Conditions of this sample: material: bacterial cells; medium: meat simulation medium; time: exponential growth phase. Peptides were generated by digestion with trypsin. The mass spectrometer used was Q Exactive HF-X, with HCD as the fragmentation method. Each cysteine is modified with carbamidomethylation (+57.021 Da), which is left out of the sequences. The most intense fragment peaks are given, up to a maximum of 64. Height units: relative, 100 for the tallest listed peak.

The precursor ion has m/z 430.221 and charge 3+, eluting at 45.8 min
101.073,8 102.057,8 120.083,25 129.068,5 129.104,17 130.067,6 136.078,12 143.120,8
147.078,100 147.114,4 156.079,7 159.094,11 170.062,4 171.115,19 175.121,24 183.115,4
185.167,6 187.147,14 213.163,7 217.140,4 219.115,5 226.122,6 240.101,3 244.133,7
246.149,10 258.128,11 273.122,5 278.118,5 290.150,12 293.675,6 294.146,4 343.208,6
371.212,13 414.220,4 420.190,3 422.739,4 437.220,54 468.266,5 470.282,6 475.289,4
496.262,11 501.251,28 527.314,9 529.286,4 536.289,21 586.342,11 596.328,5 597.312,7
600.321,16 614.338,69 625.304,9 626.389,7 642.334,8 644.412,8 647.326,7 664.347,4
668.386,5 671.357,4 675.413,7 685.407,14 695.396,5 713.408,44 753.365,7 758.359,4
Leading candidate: KYGFEQVFDR
Reliability: very strong, 99%
Formula: C60H85N15O17; Residues the ladder does not order: K1-F4
Annotation:
* 101.073 = Q immonium
* 102.057 = E immonium
* 120.083 = F immonium
* 136.078 = Y immonium
* 175.121 = y1+
* 219.115 = y3++
* 273.122 = y2-NH3+
* 290.150 = y2+
* 420.190 = y3-NH3+
* 437.220 = y3+
* 468.266 = a4+
* 496.262 = b4+
* 536.289 = y4+
* 597.312 = a5+
* 625.304 = b5+
* 647.326 = y5-NH3+
* 664.347 = y5+
* 753.365 = b6+